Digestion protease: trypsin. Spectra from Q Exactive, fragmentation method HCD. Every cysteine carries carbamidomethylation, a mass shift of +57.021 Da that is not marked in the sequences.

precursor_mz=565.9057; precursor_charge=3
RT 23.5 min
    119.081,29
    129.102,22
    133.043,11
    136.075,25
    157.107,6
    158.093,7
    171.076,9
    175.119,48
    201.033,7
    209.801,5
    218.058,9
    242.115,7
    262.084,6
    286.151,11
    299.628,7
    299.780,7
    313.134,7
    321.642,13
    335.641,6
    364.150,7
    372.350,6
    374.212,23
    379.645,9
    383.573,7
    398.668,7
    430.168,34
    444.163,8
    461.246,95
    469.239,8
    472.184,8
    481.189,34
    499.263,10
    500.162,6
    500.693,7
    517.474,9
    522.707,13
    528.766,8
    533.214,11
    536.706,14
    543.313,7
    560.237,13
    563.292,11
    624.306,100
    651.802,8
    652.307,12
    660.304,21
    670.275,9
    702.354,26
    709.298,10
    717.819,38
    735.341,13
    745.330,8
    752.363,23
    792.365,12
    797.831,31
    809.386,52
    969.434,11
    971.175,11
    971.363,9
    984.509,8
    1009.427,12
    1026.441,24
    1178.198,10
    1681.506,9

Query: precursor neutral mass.
By the relation M = (m/z − 1.00728) × 3, M is 1694.695 Da.

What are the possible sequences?
TCDRHGCGQYSAQR (prob. 99%)

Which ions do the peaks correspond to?
175.12: y1; 374.21: y3; 461.25: y4; 624.31: y5; 752.36: y6; 809.39: y7; 969.43: y8; 1026.44: y9; 660.30: y11^2; 717.82: y12^2; 797.83: y13^2; 262.08: b2; 533.21: b4; 670.28: b5; 335.64: b5^2; 364.15: b6^2; 444.16: b7^2; 536.71: b9^2; 157.11: y1-H2O; 158.09: y1-NH3; 286.15: y2-NH3; 735.34: y6-NH3; 792.37: y7-NH3; 1009.43: y9-NH3; 651.80: y11-NH3^2; 560.24: precursor-NH3^3; 218.06: GC internal; 133.04: Imm-C(cam); 136.08: Imm-Y; 652.31: y11-NH3^2 isotope

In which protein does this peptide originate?
Leukocyte cell-derived chemotaxin-2 (LECT2, O14960), residues 35 to 48.

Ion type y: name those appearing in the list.
y1, y3, y4, y5, y6, y7, y8, y9, y11, y12 and y13.

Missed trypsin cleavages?
Missed after R4; count 1.